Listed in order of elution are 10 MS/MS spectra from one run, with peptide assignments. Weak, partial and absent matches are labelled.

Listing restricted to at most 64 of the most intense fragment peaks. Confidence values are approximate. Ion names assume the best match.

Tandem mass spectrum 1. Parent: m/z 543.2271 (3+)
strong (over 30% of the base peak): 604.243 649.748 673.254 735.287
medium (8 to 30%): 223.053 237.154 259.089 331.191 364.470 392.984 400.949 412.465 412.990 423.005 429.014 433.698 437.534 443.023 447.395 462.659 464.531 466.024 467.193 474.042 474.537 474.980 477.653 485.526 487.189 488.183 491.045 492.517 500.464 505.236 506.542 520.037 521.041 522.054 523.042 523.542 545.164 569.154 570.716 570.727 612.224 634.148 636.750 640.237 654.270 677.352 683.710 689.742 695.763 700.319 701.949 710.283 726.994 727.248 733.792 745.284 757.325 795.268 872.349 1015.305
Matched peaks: 331.191: y3 +PSK; 735.287: y6 +N(deam)C(cam)E; 872.349: y7 +H; 673.254: y11++; 640.237: b11-H2O++
Ranking:
1. GPKPC(cam)TDHN(deam)C(cam)EPSK | 45%

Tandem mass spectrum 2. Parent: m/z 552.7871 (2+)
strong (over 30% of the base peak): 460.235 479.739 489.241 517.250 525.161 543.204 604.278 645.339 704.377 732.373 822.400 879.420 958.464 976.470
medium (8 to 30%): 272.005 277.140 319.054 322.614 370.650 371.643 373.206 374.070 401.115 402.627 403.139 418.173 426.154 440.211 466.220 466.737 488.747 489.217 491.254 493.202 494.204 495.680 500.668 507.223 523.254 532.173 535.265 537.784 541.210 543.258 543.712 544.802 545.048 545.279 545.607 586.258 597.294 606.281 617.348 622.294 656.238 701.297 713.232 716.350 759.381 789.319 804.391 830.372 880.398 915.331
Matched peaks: 373.206: y3 +PEK; 460.235: y4 +S; 597.294: y5 +H; 822.400: y8 +PGA; 879.420: y9 +G; 440.211: y9++; 976.470: y10 +P; 488.747: y10++; 645.339: b7; 732.373: b8 +S; 958.464: b10 +PE; 479.739: b10++; 804.391: y8-H2O; 491.254: b6-NH3; 617.348: a7; 704.377: a8; 517.250: PGPGAH internal
Ranking:
1. KPGPGAHSPEK | 99%
Modified residues: none
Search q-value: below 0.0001

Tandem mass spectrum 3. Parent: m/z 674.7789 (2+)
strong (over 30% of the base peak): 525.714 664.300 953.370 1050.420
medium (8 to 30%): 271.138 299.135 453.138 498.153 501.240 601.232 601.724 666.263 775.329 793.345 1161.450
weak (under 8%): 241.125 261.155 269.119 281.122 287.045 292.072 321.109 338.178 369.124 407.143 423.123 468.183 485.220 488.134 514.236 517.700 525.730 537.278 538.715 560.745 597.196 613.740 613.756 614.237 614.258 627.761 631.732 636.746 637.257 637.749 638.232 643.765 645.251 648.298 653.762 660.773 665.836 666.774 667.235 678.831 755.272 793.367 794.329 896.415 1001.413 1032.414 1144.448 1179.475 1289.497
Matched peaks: 338.178: y2 +YR; 501.240: y3 +Y; 664.300: y4 +Y; 793.345: y5 +E; 953.370: y6 +C(cam); 1050.420: y7 +P; 525.714: y7++; 299.135: b3 +ST(-h2o)Q; 775.329: y5-H2O; 468.183: y6-H2O++; 1032.414: y7-H2O; 1161.450: y8-NH3; 281.122: b3-H2O; 667.235: b6-H2O; 271.138: a3; 666.263: p-NH3++; 453.138: C(cam)EY internal
Ranking:
1. ST(-h2o)QPC(cam)EYYYR | 50%
2. S(-h2o)TQPC(cam)EYYYR | 40%
The fragments leave the site open.

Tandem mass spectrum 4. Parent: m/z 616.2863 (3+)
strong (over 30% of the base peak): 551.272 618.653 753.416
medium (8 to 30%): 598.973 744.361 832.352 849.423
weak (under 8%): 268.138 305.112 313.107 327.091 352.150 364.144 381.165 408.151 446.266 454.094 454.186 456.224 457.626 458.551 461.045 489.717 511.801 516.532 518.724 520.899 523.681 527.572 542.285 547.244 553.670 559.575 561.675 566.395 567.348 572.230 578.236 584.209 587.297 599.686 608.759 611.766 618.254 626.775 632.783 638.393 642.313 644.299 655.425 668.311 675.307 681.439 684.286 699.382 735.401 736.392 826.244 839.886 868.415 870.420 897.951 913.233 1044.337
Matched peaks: 868.415: y8; 626.775: y11++ +SC(cam)H; 611.766: b11++; 668.311: b12++ +I; 744.361: b14-H2O++
Ranking:
1. LGVHSTSC(cam)HGWIIGEHG | 40%

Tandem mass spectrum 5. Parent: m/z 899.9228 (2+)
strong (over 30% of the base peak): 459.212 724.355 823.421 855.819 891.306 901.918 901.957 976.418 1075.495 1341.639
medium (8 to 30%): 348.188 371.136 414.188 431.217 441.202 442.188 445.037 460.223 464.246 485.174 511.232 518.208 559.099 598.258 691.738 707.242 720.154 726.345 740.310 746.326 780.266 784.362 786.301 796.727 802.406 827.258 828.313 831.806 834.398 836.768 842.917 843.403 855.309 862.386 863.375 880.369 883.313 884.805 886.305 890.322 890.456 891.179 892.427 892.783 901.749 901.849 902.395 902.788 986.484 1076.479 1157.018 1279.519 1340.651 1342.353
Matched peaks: 464.246: y4; 724.355: y6 +PY; 823.421: y7 +V; 986.484: y8 +Y; 1340.651: y11 +PEQ; 842.917: y15++; 459.212: b5; 976.418: b9; 1075.495: b10 +V; 784.362: y14-H2O++; 834.398: y15-NH3++; 441.202: b5-H2O; 442.188: b5-NH3
Ranking:
1. NVSGTPEQYVPYSTTR | 85%
Modified residues: none
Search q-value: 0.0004

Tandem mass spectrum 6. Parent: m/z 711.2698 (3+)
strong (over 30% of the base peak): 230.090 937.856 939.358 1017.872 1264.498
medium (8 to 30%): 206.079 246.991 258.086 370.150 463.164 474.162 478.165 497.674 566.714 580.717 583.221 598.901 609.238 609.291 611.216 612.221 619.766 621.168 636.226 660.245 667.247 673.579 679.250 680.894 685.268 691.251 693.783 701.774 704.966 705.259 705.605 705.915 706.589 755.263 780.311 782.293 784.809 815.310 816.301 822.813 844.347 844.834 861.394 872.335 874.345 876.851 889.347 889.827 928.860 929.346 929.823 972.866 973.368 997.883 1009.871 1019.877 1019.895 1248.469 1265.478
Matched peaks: 815.310: y6; 872.335: y7 +G; 973.368: y8 +T; 1264.498: y11 +SGF; 889.347: y15++; 937.856: y16++ +P; 1017.872: y17++ +C(cam); 258.086: b2 +PC(cam); 478.165: b8++; 667.247: y5-NH3; 580.717: y10-NH3++; 822.813: y14-H2O++; 928.860: y16-H2O++; 929.346: y16-NH3++; 497.674: b9-H2O++; 230.090: a2; 705.259: p-H2O+++; 705.605: p-NH3+++; 474.162: C(cam)PDT internal; 611.216: PDTC(cam)H internal
Ranking:
1. PC(cam)PDTC(cam)HSGFTGMFC(cam)SDR | 90%
Modified residues: carbamidomethylation on C2, carbamidomethylation on C6 and carbamidomethylation on C15
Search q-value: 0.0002

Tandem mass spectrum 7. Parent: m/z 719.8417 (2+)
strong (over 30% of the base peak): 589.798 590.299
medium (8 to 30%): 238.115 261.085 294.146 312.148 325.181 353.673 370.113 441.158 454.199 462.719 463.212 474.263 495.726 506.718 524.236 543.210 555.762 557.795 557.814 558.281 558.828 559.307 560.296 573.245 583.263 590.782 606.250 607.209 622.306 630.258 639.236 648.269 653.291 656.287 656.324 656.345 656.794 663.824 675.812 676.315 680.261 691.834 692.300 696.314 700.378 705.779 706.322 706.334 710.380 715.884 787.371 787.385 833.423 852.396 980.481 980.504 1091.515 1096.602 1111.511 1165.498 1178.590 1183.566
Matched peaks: 294.146: y2 +M(ox)K; 833.423: y6; 980.504: y7 +F; 1178.590: y9 +PT; 589.798: y9++; 261.085: b2 +ME; 606.250: b5 +PTF; 557.795: y9-CH4SO++
Ranking:
1. MEPTFKPWQM(ox)K | 45%

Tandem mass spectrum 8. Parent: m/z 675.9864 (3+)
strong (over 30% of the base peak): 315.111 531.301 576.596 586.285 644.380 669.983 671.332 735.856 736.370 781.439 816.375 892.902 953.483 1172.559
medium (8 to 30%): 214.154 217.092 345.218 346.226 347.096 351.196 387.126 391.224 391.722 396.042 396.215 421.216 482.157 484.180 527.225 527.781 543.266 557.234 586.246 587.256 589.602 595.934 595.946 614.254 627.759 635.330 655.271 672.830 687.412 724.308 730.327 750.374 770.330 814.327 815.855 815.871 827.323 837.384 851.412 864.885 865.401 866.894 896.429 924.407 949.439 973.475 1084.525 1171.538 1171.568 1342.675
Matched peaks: 345.218: y3 +VAR; 531.301: y4 +W; 644.380: y5 +L; 781.439: y6 +H; 391.224: y6++; 953.483: y8 +GD; 1084.525: y9 +M; 1171.568: y10 +S; 586.285: y10++; 671.332: y12++ +GI; 735.856: y13++ +E; 815.871: y14++ +C(cam); 576.596: y15+++ +P; 892.902: y16++ +G; 949.439: y17++ +I; 396.215: b4; 724.308: b7-H2O; 837.384: b8-H2O; 924.407: b9-H2O; 214.154: a2; 669.983: p-H2O+++; 315.111: GPC(cam) internal; 347.096: C(cam)EG internal; 557.234: PC(cam)EGI internal; 816.375: y14++ isotope
Ranking:
1. QIGPC(cam)EGISMGDHLWVAR | 99%
Modified residues: carbamidomethylation on C5
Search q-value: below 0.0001

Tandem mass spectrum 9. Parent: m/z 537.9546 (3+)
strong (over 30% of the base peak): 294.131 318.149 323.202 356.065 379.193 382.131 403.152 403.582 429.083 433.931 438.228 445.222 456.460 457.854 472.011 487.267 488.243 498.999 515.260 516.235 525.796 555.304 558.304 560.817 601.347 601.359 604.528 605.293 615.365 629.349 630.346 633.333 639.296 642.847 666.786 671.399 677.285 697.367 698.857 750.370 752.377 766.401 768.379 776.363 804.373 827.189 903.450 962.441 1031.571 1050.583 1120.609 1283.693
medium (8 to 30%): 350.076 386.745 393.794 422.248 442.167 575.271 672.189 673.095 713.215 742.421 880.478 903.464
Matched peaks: 379.193: y3 +TMK; 629.349: y5 +HL; 766.401: y6 +H; 560.817: y10++; 1283.693: y11 +Y; 1120.609: b10; 1031.571: y9-H2O; 633.333: y11-H2O++; 697.367: y12-H2O++
Ranking:
1. TVQYAGLLHHLTMK | 55%

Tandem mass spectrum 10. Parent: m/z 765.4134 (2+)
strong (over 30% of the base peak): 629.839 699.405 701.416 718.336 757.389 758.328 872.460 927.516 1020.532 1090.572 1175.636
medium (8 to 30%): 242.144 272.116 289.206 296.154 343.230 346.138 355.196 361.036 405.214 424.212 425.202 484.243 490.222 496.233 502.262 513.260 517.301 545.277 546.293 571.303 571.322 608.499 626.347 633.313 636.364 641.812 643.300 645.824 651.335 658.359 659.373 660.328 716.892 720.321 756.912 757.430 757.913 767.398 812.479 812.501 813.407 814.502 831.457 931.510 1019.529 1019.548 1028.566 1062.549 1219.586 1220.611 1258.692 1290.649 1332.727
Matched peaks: 699.405: y6; 812.501: y7 +I; 927.516: y8 +D; 1028.566: y9 +T; 1175.636: y10 +F; 716.892: y13++ +TGV; 355.196: b4; 502.262: b5 +F; 718.336: b7 +TD; 813.407: b8-H2O
Ranking:
1. PTGVFTDIPISNIR | 90%
Modified residues: none
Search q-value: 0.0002

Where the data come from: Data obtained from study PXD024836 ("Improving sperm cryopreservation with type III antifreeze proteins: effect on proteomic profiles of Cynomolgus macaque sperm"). The sample: organism: Macaca fascicularis; material: sperm. Cleavage enzyme: trypsin. Run on timsTOF Pro.